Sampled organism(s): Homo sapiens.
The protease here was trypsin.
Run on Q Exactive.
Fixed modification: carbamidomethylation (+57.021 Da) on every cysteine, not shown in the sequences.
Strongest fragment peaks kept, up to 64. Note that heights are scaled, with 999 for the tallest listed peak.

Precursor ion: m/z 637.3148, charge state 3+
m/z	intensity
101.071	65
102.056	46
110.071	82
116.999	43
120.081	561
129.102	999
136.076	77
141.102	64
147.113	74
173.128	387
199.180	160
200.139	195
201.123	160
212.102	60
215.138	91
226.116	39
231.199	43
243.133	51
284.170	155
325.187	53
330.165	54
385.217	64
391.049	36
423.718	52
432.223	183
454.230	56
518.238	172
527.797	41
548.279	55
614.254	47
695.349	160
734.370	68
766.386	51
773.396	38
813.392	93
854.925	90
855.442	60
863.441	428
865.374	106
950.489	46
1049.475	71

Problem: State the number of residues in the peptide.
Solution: 16 residues.

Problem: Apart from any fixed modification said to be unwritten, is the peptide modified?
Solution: Modifications to report: none.

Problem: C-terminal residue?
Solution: Lysine [K].

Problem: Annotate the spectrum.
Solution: y1 at 147.113 | y2 at 284.170 | y3 at 385.217 | y4 at 548.279 | y5 at 695.349 | y6 at 766.386 | y7 at 863.441 | y7^2+ at 432.223 | b2 at 200.139 | b7 at 813.392 | y1-H2O at 129.102 | internal PN at 212.102 | internal LE-CO at 215.138 | internal LE at 243.133 | internal PNL at 325.187 | internal PNLE at 454.230 | internal PNLEC at 614.254 | imm E at 102.056 | imm H at 110.071 | imm F at 120.081 | imm Y at 136.076

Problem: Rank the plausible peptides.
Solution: AKPNLECFSPAFYTHK
Probability correct: 99%

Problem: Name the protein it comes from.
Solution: TNF receptor-associated factor 4 (TRAF4, Q9BUZ4), residues 326 to 341.

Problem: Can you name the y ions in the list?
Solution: y1, y2, y3, y4, y5, y6 and y7.

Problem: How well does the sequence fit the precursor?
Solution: We calculate m/z 637.3137, so the error is +1.7 ppm.